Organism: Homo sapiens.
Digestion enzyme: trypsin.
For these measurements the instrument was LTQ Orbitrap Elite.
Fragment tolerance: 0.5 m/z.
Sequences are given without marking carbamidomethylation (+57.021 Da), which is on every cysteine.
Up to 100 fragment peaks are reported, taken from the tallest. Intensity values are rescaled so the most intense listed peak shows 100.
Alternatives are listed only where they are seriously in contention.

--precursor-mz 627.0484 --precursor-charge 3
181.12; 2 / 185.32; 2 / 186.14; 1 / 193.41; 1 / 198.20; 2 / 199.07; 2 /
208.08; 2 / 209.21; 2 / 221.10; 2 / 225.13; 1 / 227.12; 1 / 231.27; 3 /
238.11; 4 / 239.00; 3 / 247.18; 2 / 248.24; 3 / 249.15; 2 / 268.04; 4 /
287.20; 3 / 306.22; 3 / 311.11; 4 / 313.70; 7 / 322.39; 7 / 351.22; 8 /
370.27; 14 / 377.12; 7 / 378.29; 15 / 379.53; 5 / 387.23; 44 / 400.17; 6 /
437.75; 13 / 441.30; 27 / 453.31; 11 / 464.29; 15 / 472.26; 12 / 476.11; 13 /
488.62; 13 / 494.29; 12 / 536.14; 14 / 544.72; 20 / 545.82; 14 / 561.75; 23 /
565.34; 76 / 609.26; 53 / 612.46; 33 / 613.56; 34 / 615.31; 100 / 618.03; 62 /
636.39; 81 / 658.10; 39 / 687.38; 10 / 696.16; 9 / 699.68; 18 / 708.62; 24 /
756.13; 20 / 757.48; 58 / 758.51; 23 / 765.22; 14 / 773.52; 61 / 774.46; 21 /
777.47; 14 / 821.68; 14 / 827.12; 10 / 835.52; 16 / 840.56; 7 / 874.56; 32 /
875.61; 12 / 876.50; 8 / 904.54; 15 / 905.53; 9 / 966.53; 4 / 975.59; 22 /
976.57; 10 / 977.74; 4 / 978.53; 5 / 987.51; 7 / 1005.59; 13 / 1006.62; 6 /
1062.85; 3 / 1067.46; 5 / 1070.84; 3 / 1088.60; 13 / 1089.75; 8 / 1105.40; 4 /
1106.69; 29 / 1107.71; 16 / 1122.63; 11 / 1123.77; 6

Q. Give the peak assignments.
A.
m/z 181.12: y1
m/z 238.11: y2
m/z 248.24: a2
m/z 351.22: y3
m/z 387.23: y7^2+
m/z 437.75: y8^2+
m/z 464.29: y4
m/z 472.26: b4
m/z 488.62: y9^2+
m/z 494.29: b9-H2O^2+
m/z 561.75: y10^2+
m/z 565.34: y5
m/z 613.56: b11-H2O^2+
m/z 636.39: y6
m/z 658.10: b12^2+
m/z 708.62: b13^2+
m/z 756.13: b14-H2O^2+
m/z 757.48: b7
m/z 758.51: b7 isotope
m/z 765.22: b14^2+
m/z 773.52: y7
m/z 774.46: y7 isotope
m/z 821.68: b15^2+
m/z 874.56: y8
m/z 875.61: y8 isotope
m/z 904.54: b8
m/z 905.53: b8 isotope
m/z 975.59: y9
m/z 976.57: y9 isotope
m/z 1005.59: b9
m/z 1006.62: b9 isotope
m/z 1106.69: b10
m/z 1107.71: b10 isotope
m/z 1122.63: y10
m/z 1123.77: y10 isotope

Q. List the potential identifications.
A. R(+6.02)LPVATIFTTHATLLGR(+6.02) (secure)

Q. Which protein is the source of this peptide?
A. Glycogen [starch] synthase, muscle (GYS1, P13807), residues 195 to 211.

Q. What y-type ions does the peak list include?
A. y1, y2, y3, y4, y5, y6, y7, y8, y9 and y10.

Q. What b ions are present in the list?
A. b4, b7, b8, b9, b10, b12, b13, b14 and b15.